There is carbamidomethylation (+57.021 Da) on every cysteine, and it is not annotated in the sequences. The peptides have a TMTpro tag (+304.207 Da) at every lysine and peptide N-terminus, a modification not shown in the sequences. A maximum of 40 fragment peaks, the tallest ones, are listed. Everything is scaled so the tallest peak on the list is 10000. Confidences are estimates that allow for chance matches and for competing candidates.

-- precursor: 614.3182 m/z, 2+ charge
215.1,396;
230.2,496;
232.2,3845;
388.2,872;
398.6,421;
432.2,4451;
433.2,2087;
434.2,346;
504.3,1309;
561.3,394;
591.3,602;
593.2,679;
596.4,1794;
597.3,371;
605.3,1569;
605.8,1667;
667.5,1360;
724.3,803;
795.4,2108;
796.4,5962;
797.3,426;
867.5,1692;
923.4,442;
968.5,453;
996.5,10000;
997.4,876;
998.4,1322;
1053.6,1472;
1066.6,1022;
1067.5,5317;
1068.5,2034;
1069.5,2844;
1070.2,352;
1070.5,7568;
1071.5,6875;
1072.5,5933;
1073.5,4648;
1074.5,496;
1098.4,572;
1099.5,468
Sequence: QAYEAEGR, high, 99%
Molecular formula: C46[13C]7H83N13[15N]2O18; Calculated monoisotopic mass: 1226.6216 Da; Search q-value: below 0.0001; Measured neutral mass: 1226.622 Da; Residues the ladder does not order: none
Interpreted peaks:
996.5	b6
796.4	b4
432.2	y4
232.2	y2
795.4	y7
867.5	b5
605.3	prec-H2O++
1053.6	b7
667.5	b3
504.3	b2
997.4	b6 M+1
724.3	y6
968.5	a6
797.3	b4 M+1
215.1	y2-NH3
561.3	y5

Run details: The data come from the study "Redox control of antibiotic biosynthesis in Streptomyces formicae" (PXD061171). Organism(s): Streptomyces formicae. Sample details: material: whole-cell biomass; medium: SFM agar; time: 5 days growth. The peptides come from proteins digested with trypsin. Data were collected with CID fragmentation on Orbitrap Eclipse. Expect fragment mass errors of up to 0.5 m/z.